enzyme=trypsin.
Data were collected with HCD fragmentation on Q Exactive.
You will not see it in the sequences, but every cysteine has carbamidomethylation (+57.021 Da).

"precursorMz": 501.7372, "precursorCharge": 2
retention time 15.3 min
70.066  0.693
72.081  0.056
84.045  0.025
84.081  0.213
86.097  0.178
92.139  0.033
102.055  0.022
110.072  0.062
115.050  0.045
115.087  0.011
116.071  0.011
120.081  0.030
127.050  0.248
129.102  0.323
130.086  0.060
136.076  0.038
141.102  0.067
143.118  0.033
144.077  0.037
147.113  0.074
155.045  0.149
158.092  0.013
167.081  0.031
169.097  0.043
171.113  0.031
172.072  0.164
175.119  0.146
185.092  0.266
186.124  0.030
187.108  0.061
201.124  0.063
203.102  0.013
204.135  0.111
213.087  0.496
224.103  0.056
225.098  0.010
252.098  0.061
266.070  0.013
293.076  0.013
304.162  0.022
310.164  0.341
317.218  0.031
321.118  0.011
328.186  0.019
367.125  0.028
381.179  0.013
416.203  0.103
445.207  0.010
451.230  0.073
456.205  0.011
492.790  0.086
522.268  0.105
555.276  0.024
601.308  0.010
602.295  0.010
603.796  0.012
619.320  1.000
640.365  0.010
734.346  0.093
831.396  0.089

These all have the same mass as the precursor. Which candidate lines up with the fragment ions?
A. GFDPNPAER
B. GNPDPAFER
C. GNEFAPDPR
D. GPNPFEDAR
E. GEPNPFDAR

B
A count of matched b and y ions gives 2 for A, 10 for B, 4 for C, 2 for D and 1 for E.

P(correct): 99%
Annotated peaks:
| m/z | ion |
|---|---|
| 619.32 | y5 |
| 70.07 | imm(P) |
| 213.09 | int. PD |
| 310.16 | y5(2+) |
| 185.09 | int. PD-28 |
| 172.07 | b2 |
| 155.05 | b2-17 |
| 175.12 | y1 |
| 522.27 | y4 |
| 416.20 | y7(2+) |
| 734.35 | y6 |
| 831.40 | y7 |
| 451.23 | y3 |
| 141.10 | int. PA-28 |
| 252.10 | b3-17 |
| 169.10 | int. PA |
| 144.08 | a2 |
| 120.08 | imm(F) |
| 367.13 | b4-17 |
| 84.05 | imm(E-18) |
| 304.16 | y2 |
| 102.06 | imm(E) |
| 381.18 | int. PDPA |
| 158.09 | y1-17 |
| 445.21 | int. PAFE |
| 602.30 | y5-17 |
| 601.31 | y5-18 |